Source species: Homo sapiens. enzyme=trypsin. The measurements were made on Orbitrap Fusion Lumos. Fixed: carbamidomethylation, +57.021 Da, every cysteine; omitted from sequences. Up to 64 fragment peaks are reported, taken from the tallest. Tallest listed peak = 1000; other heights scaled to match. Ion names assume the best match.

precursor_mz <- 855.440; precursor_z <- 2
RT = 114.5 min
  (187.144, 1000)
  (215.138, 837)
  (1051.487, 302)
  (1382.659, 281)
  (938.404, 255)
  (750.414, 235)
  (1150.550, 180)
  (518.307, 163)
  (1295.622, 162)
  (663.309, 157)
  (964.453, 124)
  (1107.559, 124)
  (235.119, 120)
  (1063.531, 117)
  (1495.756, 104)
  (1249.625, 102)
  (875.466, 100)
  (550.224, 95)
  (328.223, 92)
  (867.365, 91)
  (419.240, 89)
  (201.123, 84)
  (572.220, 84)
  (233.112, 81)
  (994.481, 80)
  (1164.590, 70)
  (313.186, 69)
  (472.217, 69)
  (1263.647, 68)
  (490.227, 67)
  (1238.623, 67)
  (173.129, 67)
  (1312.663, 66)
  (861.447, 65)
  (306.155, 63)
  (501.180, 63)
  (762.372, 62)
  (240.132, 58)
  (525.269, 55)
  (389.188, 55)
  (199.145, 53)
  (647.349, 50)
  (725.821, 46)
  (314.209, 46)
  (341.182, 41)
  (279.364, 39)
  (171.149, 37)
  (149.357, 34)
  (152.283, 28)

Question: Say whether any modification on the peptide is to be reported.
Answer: No reportable modification.

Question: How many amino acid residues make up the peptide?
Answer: The peptide has 16 residues.

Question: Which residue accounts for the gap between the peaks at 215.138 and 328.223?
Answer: With a residue mass of 113.084, leucine or isoleucine (L/I) matches the gap of 113.085.

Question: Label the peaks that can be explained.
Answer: y2 233.112 | y7 750.414 | y9 994.481 | y10 1107.559 | y12 1295.622 | y13 1382.659 | y14 1495.756 | b2 215.138 | b3 328.223 | y8-H2O 861.447 | a2 187.144 | int VV-CO 171.149 | int IS-CO 173.129 | int VV 199.145 | int IS 201.123 | int PH 235.119 | int PHA 306.155 | int LIS 314.209 | int PHAI 419.240 | int PHAIV 518.307

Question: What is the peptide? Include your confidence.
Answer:
#1 TLISGMIDEPHAIVVD, near certain